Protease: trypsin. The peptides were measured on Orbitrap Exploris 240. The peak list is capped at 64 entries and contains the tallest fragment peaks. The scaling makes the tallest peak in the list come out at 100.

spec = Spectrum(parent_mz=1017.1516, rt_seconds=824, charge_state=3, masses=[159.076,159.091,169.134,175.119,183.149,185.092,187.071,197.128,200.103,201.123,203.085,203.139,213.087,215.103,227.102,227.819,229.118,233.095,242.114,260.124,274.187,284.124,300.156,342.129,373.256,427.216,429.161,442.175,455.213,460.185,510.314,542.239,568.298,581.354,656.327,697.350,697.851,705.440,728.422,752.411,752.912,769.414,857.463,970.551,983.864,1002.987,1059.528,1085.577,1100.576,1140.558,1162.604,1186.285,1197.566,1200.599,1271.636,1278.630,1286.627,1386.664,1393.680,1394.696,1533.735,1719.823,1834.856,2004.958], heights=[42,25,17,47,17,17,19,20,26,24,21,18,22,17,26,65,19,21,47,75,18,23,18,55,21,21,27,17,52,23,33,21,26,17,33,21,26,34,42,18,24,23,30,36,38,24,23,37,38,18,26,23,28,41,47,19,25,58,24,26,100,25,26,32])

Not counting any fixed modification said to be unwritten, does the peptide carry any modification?
No reportable modification.

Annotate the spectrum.
175.119	y(1)
274.187	y(2)
373.256	y(3)
510.314	y(4)
581.354	y(5)
728.422	y(6)
857.463	y(7)
970.551	y(8)
1085.577	y(9)
1200.599	y(10)
1271.636	y(11)
1386.664	y(12)
1533.735	y(13)
1719.823	y(15)
1834.856	y(16)
2004.958	y(18)
1002.987	y(18)^2
1059.528	y(19)^2
1286.627	y(23)^2
159.076	b(2)
260.124	b(3)
242.114	b(3)-18
460.185	b(5)-18
185.092	internal-SP
187.071	internal-DA
201.123	internal-LD-28
213.087	internal-PD
229.118	internal-LD
233.095	internal-TM
342.129	internal-PDE
429.161	internal-SPDE
455.213	internal-PDEI
568.298	internal-PDEIL

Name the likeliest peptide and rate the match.
  SATMSPDEILGLDSVFDADDLEFAHVVR	99%

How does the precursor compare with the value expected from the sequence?
Error -1.9 ppm vs. calculated m/z 1017.1535.

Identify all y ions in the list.
y1, y2, y3, y4, y5, y6, y7, y8, y9, y10, y11, y12, y13, y15, y16, y18, y19 and y23.

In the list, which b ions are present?
b2 and b3.